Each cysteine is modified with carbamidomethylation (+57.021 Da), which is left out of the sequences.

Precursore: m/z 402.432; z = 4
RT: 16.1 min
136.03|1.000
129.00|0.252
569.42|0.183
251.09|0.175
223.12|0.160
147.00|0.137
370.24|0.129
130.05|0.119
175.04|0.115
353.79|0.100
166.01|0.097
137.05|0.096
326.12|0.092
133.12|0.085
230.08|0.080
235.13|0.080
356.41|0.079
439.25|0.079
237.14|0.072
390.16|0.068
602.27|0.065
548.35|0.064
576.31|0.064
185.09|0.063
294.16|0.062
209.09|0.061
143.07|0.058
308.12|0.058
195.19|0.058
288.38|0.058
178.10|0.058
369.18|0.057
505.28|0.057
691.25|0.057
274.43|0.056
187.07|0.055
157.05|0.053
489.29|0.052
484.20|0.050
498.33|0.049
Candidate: YSTHLHLADDCM[Oxidation]K, probability 0.99
PTMs: oxidation on M12
Share of listed intensity explained: 47%
Bond coverage: 6 of 12
Precursor neutral mass: 1605.699 Da
Order taken from the database: Y1-S2, T3-H4, L7-C11
Assigned peaks:
  129.00 y1-H2O
  136.03 immonium Y
  147.00 y1
  223.12 a2
  251.09 b2
  294.16 y2
  370.24 b6^2
  489.29 b4
  602.27 b5

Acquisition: The sample was sourced from Sus scrofa domesticus. The sample: strain: Yorkshire; material: seminal plasma extracellular vesicles; extract: ultracentrifugation-isolated vesicles, urea lysis, FASP trypsin digest. Enzymatic digestion was performed using trypsin. Run on Orbitrap Fusion, fragmented with HCD. Fragment tolerance: 0.5 m/z.